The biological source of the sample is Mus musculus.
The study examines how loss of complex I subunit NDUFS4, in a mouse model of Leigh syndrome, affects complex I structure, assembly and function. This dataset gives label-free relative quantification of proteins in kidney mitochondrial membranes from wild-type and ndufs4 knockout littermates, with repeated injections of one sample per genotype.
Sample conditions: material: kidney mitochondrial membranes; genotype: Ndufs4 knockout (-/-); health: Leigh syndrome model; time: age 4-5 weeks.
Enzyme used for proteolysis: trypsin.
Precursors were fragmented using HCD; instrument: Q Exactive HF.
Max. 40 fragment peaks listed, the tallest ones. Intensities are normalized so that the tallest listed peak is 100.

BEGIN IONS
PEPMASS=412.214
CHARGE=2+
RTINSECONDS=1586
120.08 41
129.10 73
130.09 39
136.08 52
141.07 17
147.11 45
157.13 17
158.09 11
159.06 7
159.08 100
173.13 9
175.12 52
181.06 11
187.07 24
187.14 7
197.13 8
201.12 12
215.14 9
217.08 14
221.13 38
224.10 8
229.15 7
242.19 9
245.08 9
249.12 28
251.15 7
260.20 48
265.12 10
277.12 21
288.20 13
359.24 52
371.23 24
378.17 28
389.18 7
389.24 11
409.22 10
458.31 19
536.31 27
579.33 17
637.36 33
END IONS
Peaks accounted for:
147.11  y1 +K
260.20  y2 +I
389.24  y3 +E
536.31  y4 +F
637.36  y5 +T
187.07  b2 +DA
129.10  y1-H2O
130.09  y1-NH3
242.19  y2-H2O
371.23  y3-H2O
159.08  a2
221.13  internal-TF-CO
249.12  internal-TF
277.12  internal-FE
378.17  internal-TFE
120.08  immonium F
Assignment: DATFEIK - confident
Calculated mass: 822.4123 Da | Intensity explained: 60% | Backbone bonds with an ion: 5 of 6 | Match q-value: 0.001 | Organism: Mus musculus | Measured neutral mass: 822.413 Da | Peptide ends: one end was not made by the enzyme | Residues the ladder does not order: D1-A2